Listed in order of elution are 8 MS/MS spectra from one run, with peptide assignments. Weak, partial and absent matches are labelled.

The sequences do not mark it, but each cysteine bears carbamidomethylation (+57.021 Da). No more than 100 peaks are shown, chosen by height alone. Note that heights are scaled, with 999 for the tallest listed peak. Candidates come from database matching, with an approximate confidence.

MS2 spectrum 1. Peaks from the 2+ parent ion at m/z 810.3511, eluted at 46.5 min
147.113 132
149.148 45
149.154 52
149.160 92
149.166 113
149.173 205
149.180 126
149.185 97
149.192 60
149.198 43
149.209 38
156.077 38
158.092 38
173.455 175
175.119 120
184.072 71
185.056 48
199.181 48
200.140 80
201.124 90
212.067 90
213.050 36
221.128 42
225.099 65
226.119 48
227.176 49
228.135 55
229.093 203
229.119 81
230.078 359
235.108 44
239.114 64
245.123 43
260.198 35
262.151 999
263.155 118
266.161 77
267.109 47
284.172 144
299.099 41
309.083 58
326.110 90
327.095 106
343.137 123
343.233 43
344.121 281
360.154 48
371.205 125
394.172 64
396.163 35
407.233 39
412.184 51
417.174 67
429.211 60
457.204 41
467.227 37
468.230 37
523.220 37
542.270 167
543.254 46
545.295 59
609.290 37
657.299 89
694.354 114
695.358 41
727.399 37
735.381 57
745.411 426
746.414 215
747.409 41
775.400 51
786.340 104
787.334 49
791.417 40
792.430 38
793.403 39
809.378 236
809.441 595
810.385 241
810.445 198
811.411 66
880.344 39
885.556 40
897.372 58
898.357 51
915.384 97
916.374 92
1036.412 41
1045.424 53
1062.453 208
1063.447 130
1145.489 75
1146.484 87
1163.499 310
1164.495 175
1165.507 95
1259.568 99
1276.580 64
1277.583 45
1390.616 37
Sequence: NN(deam)NITFEEDGNSHK - toss-up, 60%; else N(deam)NNITFEEDGNSHK - long shot, 35%
Positional isomers that this scan does not fully resolve.
Peak identities, taking the likeliest candidate:
147.113 → y1
284.172 → y2
371.205 → y3
542.270 → y5
657.299 → y6
786.340 → y7
915.384 → y8
1062.453 → y9
1163.499 → y10
1276.580 → y11
1390.616 → y12
230.078 → b2
344.121 → b3
457.204 → b4
266.161 → y2-H2O
897.372 → y8-H2O
898.357 → y8-NH3
1045.424 → y9-NH3
523.220 → y9-NH3++
1145.489 → y10-H2O
1259.568 → y11-NH3
212.067 → b2-H2O
213.050 → b2-NH3
326.110 → b3-H2O
327.095 → b3-NH3
429.211 → a4
396.163 → int. GNSH
1063.447 → y9 isotope
1146.484 → y10-H2O isotope
1164.495 → y10 isotope
1165.507 → y10 2nd isotope
1277.583 → y11 isotope

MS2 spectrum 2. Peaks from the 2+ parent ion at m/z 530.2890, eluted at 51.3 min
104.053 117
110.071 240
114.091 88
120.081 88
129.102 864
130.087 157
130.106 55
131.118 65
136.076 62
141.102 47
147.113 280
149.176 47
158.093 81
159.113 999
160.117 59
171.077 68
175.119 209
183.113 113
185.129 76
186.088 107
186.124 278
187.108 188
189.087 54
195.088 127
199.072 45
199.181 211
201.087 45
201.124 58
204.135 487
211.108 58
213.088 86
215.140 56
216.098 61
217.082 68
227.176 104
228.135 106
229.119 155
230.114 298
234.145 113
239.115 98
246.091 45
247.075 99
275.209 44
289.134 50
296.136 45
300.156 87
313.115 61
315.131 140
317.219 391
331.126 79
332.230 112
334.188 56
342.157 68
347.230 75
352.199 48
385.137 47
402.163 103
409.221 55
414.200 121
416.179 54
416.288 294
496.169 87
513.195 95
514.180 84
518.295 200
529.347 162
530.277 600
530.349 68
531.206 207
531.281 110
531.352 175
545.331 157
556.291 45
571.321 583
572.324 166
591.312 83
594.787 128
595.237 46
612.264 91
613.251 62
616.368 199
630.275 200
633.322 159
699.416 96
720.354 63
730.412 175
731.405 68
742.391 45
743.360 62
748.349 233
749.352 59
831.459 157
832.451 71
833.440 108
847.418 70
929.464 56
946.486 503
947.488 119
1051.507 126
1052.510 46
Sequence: IN(deam)TNAEVLGK - near certain, 99%
PTMs: deamidation on N2; Theoretical neutral mass: 1058.5608 Da
Peak identities:
147.113 → y1
204.135 → y2
317.219 → y3
416.288 → y4
545.331 → y5
616.368 → y6
730.412 → y7
831.459 → y8
946.486 → y9
229.119 → b2
743.360 → b7
129.102 → y1-H2O
130.087 → y1-NH3
186.124 → y2-H2O
187.108 → y2-NH3
929.464 → y9-NH3
211.108 → b2-H2O
201.124 → a2
300.156 → int. AEV
313.115 → int. N(deam)TN-H2O
315.131 → int. NAE
331.126 → int. N(deam)TN
402.163 → int. N(deam)TNA
414.200 → int. NAEV
416.179 → int. TNAE
130.106 → y1-H2O isotope
947.488 → y9 isotope

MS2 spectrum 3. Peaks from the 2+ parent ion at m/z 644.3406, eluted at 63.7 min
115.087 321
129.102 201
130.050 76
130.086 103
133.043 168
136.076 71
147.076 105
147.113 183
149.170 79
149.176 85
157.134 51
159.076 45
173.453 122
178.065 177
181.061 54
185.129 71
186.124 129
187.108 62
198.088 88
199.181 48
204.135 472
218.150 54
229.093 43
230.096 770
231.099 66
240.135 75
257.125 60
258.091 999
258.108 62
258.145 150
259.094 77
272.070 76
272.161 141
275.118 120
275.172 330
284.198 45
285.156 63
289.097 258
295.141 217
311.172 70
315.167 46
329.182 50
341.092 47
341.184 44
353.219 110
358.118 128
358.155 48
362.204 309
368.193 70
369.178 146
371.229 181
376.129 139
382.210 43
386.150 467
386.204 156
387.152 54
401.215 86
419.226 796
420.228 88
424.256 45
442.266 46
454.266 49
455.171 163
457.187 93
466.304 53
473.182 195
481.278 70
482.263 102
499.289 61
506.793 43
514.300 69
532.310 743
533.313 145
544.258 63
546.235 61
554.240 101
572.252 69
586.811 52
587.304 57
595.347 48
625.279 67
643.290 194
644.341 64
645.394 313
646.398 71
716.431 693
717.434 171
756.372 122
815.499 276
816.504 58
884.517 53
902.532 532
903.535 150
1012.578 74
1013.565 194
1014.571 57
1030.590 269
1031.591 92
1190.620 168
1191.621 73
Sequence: PCQSVAILGSAGK - near certain, 99%
PTMs: only the fixed ones; Theoretical neutral mass: 1286.6653 Da
Peak identities:
147.113 → y1
204.135 → y2
275.172 → y3
362.204 → y4
419.226 → y5
532.310 → y6
716.431 → y8
815.499 → y9
902.532 → y10
1030.590 → y11
1190.620 → y12
258.091 → b2
386.150 → b3
473.182 → b4
572.252 → b5
756.372 → b7
129.102 → y1-H2O
130.086 → y1-NH3
186.124 → y2-H2O
187.108 → y2-NH3
258.145 → y3-NH3
401.215 → y5-H2O
514.300 → y6-H2O
884.517 → y10-H2O
1012.578 → y11-H2O
1013.565 → y11-NH3
506.793 → y11-H2O++
586.811 → y12-H2O++
587.304 → y12-NH3++
455.171 → b4-H2O
554.240 → b5-H2O
625.279 → b6-H2O
230.096 → a2
358.155 → a3
544.258 → a5
644.341 → parent++
157.134 → int. AI-CO
159.076 → int. SA
185.129 → int. AI
284.198 → int. VAI
289.097 → int. CQ
315.167 → int. QSV
329.182 → int. LGSA
358.118 → int. CQS-H2O
371.229 → int. SVAI
376.129 → int. CQS
386.204 → int. QSVA
133.043 → imm(C(cam))
231.099 → a2 isotope
259.094 → b2 isotope
387.152 → b3 isotope
420.228 → y5 isotope
533.313 → y6 isotope
717.434 → y8 isotope
816.504 → y9 isotope
903.535 → y10 isotope
1014.571 → y11-NH3 isotope
1031.591 → y11 isotope
1191.621 → y12 isotope

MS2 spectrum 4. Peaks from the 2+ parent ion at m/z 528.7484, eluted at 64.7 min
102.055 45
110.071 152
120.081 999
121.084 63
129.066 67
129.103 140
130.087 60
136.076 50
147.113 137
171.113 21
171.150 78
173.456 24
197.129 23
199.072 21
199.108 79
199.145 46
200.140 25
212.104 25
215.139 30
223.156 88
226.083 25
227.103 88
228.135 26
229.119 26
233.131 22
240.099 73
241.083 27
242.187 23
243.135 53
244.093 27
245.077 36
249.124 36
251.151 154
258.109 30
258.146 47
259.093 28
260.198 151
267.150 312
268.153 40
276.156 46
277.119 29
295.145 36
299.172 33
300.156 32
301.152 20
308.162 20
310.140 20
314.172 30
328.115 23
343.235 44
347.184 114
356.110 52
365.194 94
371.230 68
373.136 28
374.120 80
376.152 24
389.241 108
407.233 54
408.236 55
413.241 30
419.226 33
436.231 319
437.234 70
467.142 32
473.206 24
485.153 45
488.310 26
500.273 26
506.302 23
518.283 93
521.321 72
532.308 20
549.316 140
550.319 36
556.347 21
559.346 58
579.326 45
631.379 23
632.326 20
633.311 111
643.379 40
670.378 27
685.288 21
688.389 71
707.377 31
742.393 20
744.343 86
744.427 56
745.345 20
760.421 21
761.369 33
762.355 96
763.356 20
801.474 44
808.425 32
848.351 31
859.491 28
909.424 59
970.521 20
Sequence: FFEN(deam)EELK - near certain, 99%
PTMs: deamidation on N4; Theoretical neutral mass: 1055.4811 Da
Peak identities:
147.113 → y1
260.198 → y2
389.241 → y3
518.283 → y4
633.311 → y5
762.355 → y6
909.424 → y7
295.145 → b2
129.103 → y1-H2O
130.087 → y1-NH3
242.187 → y2-H2O
371.230 → y3-H2O
500.273 → y4-H2O
744.343 → y6-H2O
267.150 → a2
356.110 → int. EN(deam)E-H2O
374.120 → int. EN(deam)E
102.055 → imm(E)
120.081 → imm(F)
121.084 → imm(F) isotope
268.153 → a2 isotope
745.345 → y6-H2O isotope
763.356 → y6 isotope

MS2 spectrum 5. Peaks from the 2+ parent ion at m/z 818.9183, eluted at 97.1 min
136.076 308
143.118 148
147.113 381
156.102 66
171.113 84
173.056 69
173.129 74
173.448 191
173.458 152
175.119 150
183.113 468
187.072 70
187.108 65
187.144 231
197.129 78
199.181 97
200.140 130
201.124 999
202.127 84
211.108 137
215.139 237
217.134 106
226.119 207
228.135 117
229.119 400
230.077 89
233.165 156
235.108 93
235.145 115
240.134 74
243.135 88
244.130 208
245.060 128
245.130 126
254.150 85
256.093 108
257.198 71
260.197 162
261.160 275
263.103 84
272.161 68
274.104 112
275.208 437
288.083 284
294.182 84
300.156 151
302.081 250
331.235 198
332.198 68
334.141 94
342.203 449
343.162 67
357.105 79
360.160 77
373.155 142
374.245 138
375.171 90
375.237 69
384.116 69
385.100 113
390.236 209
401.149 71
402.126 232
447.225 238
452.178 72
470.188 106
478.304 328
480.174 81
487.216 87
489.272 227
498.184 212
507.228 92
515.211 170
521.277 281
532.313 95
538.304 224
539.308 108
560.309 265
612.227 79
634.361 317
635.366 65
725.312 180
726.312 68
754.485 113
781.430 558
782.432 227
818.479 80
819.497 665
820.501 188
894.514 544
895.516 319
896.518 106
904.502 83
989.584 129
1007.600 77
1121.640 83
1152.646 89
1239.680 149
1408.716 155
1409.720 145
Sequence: EVN(deam)GDNIIFLMDKK - very likely, 85%
PTMs: deamidation on N3; Theoretical neutral mass: 1635.8178 Da
Peak identities:
147.113 → y1
275.208 → y2
390.236 → y3
521.277 → y4
634.361 → y5
781.430 → y6
894.514 → y7
1007.600 → y8
1121.640 → y9
1408.716 → y12
229.119 → b2
257.198 → y2-H2O
989.584 → y8-H2O
211.108 → b2-H2O
498.184 → b5-H2O
612.227 → b6-H2O
725.312 → b7-H2O
201.124 → a2
288.083 → int. N(deam)GD
343.162 → int. DNI
360.160 → int. LMD
374.245 → int. IIF
375.171 → int. MDK
402.126 → int. N(deam)GDN
507.228 → int. FLMD
202.127 → a2 isotope
635.366 → y5 isotope
726.312 → b7-H2O isotope
782.432 → y6 isotope
895.516 → y7 isotope
896.518 → y7 2nd isotope
1409.720 → y12 isotope

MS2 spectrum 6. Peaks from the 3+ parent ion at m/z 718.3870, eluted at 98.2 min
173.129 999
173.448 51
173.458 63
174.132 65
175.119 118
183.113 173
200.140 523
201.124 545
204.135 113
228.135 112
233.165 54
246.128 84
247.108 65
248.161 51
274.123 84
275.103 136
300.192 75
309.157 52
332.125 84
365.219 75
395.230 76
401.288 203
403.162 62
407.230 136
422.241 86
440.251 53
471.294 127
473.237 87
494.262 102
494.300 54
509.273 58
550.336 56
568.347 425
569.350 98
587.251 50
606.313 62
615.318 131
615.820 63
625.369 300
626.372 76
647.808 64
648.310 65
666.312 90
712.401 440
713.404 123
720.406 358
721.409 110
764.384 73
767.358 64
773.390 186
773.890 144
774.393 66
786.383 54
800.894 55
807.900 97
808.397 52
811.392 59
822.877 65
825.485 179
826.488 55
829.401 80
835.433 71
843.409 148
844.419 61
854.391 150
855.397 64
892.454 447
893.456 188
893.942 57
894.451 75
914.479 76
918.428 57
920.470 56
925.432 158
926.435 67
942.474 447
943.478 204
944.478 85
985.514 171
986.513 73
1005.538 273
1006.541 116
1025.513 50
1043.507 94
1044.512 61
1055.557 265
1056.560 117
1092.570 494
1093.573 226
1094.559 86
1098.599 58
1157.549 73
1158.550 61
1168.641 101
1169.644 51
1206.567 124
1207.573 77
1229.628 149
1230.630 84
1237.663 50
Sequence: KLNPSMN(deam)GVILCLSGPPGIGK - near certain, 98%
PTMs: deamidation on N7; Theoretical neutral mass: 2152.1384 Da
Peak identities:
204.135 → y2
471.294 → y5
568.347 → y6
625.369 → y7
712.401 → y8
825.485 → y9
985.514 → y10
1098.599 → y11
786.383 → b7
843.409 → b8
942.474 → b9
1055.557 → b10
1168.641 → b11
300.192 → y3-NH3
914.479 → a9
228.135 → int. GIG
309.157 → int. GPPG
365.219 → int. PPGI
403.162 → int. MN(deam)GV
422.241 → int. PPGIG
587.251 → int. PSMN(deam)GV
569.350 → y6 isotope
626.372 → y7 isotope
713.404 → y8 isotope
826.488 → y9 isotope
844.419 → b8 isotope
943.478 → b9 isotope
944.478 → b9 2nd isotope
986.513 → y10 isotope
1056.560 → b10 isotope
1169.644 → b11 isotope

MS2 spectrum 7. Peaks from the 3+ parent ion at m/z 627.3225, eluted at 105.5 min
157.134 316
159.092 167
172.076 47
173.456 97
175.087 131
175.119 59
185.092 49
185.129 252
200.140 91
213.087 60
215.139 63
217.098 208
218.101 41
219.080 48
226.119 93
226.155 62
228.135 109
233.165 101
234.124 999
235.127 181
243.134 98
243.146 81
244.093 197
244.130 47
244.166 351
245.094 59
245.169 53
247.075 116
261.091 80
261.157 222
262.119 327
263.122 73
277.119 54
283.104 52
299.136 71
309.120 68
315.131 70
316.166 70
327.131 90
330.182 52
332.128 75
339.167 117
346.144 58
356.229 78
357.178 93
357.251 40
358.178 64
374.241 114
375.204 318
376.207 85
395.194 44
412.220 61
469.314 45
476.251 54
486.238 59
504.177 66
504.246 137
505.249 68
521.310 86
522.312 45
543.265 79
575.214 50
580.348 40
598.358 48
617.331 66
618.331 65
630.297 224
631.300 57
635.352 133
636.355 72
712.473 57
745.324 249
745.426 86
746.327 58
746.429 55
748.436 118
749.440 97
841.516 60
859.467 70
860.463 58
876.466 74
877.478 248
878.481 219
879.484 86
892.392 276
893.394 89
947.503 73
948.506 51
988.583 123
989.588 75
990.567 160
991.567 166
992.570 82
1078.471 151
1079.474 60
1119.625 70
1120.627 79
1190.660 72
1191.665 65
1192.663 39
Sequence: IAAGDMEAMFELNKLPK isolated at M+2 - very likely, 90%
PTMs: none; Theoretical neutral mass: 1876.9427 Da
Peak identities:
244.166 → y2
357.251 → y3
712.473 → y6
841.516 → y7
988.583 → y8
1119.625 → y9
1190.660 → y10
185.129 → b2
226.155 → y2-H2O
157.134 → a2
245.169 → y2 isotope
989.588 → y8 isotope
1120.627 → y9 isotope
1191.665 → y10 isotope
1192.663 → y10 2nd isotope

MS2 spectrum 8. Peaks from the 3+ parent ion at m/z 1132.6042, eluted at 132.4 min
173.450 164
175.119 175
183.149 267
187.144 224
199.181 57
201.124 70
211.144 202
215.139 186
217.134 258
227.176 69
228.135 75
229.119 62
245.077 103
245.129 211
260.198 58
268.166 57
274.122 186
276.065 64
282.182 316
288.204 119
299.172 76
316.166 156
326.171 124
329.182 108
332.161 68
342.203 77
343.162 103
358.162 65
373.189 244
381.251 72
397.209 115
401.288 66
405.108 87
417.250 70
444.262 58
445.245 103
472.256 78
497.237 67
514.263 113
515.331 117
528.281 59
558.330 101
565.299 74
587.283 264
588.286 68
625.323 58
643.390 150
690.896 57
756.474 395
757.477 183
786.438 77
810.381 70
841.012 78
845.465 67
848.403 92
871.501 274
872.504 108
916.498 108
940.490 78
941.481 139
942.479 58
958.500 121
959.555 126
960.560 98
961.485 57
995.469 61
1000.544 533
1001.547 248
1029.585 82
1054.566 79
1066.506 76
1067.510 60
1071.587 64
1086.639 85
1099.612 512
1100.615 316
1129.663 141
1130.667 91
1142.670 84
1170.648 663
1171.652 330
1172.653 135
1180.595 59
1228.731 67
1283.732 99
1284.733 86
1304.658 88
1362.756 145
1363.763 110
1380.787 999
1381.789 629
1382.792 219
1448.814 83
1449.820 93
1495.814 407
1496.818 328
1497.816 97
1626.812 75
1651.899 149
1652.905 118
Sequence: TIANNPSFILLDEPFAGVDPIAVEDIQNIIR isolated at M+1 - near certain, 99%
PTMs: none; Theoretical neutral mass: 3393.7820 Da
Peak identities:
175.119 → y1
288.204 → y2
401.288 → y3
515.331 → y4
643.390 → y5
756.474 → y6
871.501 → y7
1000.544 → y8
1099.612 → y9
1170.648 → y10
1283.732 → y11
1380.787 → y12
690.896 → y12++
1495.814 → y13
1651.899 → y15
215.139 → b2
514.263 → b5
958.500 → b9
1071.587 → b10
268.166 → b3-H2O
497.237 → b5-NH3
940.490 → b9-H2O
941.481 → b9-NH3
1054.566 → b10-NH3
187.144 → a2
183.149 → int. PI-CO
199.181 → int. IL-CO
201.124 → int. LD-CO
211.144 → int. PI
217.134 → int. PF-CO
227.176 → int. IL
228.135 → int. NI
229.119 → int. LD
245.077 → int. DE
245.129 → int. PF
282.182 → int. PIA
299.172 → int. IAN
316.166 → int. PFA
326.171 → int. DPI
332.161 → int. PSF
342.203 → int. LLD
343.162 → int. AGVD
358.162 → int. LDE
373.189 → int. PFAG
381.251 → int. PIAV
397.209 → int. DPIA
445.245 → int. PSFI
472.256 → int. PFAGV
558.330 → int. PSFIL
587.283 → int. PFAGVD
625.323 → int. PIAVED
588.286 → int. PFAGVD isotope
757.477 → y6 isotope
872.504 → y7 isotope
942.479 → b9-NH3 isotope
1001.547 → y8 isotope
1100.615 → y9 isotope
1171.652 → y10 isotope
1172.653 → y10 2nd isotope
1284.733 → y11 isotope
1381.789 → y12 isotope
1382.792 → y12 2nd isotope
1496.818 → y13 isotope
1497.816 → y13 2nd isotope
1652.905 → y15 isotope

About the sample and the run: This sample is of Fusobacterium nucleatum subsp. nucleatum ATCC 23726 origin. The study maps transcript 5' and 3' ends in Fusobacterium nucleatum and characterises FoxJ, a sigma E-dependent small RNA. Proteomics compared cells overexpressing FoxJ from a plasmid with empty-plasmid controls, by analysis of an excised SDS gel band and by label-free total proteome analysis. The peptides come from proteins digested with trypsin. Instrument: Orbitrap Fusion; fragmentation: HCD.